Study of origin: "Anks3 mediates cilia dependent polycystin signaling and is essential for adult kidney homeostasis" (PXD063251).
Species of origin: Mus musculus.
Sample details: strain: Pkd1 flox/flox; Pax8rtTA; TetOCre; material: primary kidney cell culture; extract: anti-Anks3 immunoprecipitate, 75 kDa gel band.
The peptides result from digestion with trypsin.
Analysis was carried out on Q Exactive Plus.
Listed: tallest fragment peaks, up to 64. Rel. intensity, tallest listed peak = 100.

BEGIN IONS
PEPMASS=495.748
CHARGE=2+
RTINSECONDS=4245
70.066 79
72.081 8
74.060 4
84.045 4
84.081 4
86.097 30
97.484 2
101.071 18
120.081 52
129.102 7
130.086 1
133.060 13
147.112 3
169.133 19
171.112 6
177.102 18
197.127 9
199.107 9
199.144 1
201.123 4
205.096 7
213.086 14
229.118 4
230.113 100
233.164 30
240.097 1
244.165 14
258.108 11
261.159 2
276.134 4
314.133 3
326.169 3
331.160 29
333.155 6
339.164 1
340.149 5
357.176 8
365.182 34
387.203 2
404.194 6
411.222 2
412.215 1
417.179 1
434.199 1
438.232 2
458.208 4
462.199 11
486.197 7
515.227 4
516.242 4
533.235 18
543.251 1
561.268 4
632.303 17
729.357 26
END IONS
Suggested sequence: GFQEVVTPN
Probability correct: 0.99
Modifications: none | Chemical formula: C44H67N11O15 | Calculated monoisotopic mass: 989.4818 Da | Cleavages seen: 7 of 8 | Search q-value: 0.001 | Protein: Threonine--tRNA ligase 1, cytoplasmic (Tars1, Q9D0R2) | Location: 367-375 | Protein's organism: Mus musculus | Termini: one end was not made by the enzyme | Residues whose order the peaks leave open: G1-F2
Peak identities: imm. P 70.066; imm. V 72.081; imm. T 74.060; imm. E-H2O 84.045; imm. Q 101.071; imm. F 120.081; y1 133.060; TP-CO internal 171.112; a2 177.102; TP internal 199.107; VV internal 199.144; VT internal 201.123; b2 205.096; y2-NH3 213.086; EV internal 229.118; y2 230.113; QE-H2O internal 240.097; QE internal 258.108; FQ internal 276.134; y3-NH3 314.133; y3 331.160; b3 333.155; QEV-H2O internal 339.164; QEV internal 357.176; y4-H2O 412.215; a4 434.199; b4 462.199; b5-H2O 543.251; b5 561.268